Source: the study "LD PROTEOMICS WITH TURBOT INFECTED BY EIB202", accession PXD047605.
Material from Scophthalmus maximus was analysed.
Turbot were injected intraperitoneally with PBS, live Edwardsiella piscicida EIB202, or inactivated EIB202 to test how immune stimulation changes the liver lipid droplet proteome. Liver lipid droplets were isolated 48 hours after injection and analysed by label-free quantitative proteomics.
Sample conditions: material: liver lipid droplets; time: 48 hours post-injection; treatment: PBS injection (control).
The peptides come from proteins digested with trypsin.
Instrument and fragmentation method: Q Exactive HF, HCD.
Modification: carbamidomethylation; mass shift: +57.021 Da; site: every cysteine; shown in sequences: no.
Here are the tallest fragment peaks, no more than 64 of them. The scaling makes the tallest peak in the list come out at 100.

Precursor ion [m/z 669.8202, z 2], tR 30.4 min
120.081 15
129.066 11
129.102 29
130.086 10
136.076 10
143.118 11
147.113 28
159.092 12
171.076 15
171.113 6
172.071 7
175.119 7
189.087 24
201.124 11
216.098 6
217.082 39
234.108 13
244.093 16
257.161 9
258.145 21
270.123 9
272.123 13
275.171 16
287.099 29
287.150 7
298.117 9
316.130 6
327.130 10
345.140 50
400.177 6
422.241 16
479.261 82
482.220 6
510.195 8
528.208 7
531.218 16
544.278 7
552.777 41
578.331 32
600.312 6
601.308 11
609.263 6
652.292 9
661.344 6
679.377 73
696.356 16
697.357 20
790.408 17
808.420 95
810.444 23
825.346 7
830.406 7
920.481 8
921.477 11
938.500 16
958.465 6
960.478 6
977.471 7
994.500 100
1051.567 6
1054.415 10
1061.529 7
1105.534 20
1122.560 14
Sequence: TN[Deamidated]QWETVGFQK
Conf.: probable
PTMs: deamidation on N2
Elemental formula: C60H87N15O20
Explained intensity: 70%
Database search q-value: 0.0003
Measured neutral mass: 1337.626 Da
Labelled peaks: 120.081 is immonium F; 129.102 is y1-18; 130.086 is y1-17; 147.113 is y1; 159.092 is immonium W; 189.087 is a2; 201.124 is internal TV; 216.098 is internal N[Deamidated]Q-28; 217.082 is b2; 244.093 is internal N[Deamidated]Q; 257.161 is y2-18; 258.145 is y2-17; 275.171 is y2; 298.117 is internal WE-18; 316.130 is internal WE; 327.130 is b3-18; 345.140 is b3; 422.241 is y3; 479.261 is y4; 531.218 is b4; 552.777 is y9-18^2+; 578.331 is y5; 679.377 is y6; 790.408 is y7-18; 808.420 is y7; 977.471 is y8-17; 994.500 is y8; 1105.534 is y9-17; 1122.560 is y9